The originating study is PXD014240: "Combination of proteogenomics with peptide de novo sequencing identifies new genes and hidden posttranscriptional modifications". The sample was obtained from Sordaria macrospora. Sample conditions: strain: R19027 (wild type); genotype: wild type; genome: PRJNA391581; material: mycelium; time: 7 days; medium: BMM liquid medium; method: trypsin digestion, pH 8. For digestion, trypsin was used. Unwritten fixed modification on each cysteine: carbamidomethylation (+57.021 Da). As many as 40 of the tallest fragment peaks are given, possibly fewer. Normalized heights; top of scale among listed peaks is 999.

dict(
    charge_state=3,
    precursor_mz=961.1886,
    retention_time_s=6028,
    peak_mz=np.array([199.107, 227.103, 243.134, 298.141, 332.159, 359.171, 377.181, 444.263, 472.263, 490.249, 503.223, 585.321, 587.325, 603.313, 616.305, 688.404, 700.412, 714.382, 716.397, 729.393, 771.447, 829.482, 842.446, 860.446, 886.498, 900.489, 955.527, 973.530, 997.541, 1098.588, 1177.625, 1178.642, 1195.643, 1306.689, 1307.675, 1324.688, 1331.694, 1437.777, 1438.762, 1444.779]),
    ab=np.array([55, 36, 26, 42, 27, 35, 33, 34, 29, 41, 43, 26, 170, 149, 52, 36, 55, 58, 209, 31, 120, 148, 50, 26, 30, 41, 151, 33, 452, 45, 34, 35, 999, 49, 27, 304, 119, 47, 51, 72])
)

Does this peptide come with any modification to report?
Nope.

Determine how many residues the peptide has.
The peptide has 29 residues.

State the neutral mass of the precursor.
Neutral mass = 3 × (m/z − 1.00728) = 2880.544 Da.

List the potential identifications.
IPAYSALIGSPGFGLIEPTPEAIGANVAR - 99%

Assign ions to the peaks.
587.325 (y6); 700.412 (y7); 771.447 (y8); 900.489 (y9); 997.541 (y10); 1098.588 (y11); 1195.643 (y12); 1324.688 (y13); 1437.777 (y14); 603.313 (b6); 716.397 (b7); 829.482 (b8); 886.498 (b9); 973.530 (b10); 1331.694 (b14); 1444.779 (b15); 1177.625 (y12-H2O); 688.404 (a7); 199.107 (PT internal); 227.103 (EP internal); 243.134 (IE internal); 298.141 (PEA internal); 332.159 (PAY internal); 359.171 (PGFG internal)